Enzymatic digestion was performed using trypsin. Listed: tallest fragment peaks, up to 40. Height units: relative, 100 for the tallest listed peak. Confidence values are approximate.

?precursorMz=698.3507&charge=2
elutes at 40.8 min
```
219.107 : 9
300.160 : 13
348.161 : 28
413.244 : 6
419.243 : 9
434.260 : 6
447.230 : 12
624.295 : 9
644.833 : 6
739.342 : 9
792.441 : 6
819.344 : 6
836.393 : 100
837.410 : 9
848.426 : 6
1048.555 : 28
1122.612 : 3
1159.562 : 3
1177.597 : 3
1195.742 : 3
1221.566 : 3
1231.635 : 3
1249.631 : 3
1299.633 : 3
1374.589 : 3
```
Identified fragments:
624.295,y5+
739.342,y6+ +D
836.393,y7+ +P
1048.555,y9+ +VL
1177.597,y10+ +E
219.107,b2+ +FA
348.161,b3+ +E
447.230,b4+ +V
1221.566,b11+
819.344,y7-NH3+
1159.562,y10-H2O+
1231.635,y11-NH3+
300.160,internal-AEV
413.244,internal-AEVL
837.410,y7+ isotope
Ranked matches:
1. FAEVLPDGTYQR - confident
Molecular formula: C63H94N16O20; Calculated monoisotopic mass: 1394.6830 Da; Error: +2.7 ppm; Bond coverage: 7 of 11; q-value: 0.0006; Neutral mass: 1394.687 Da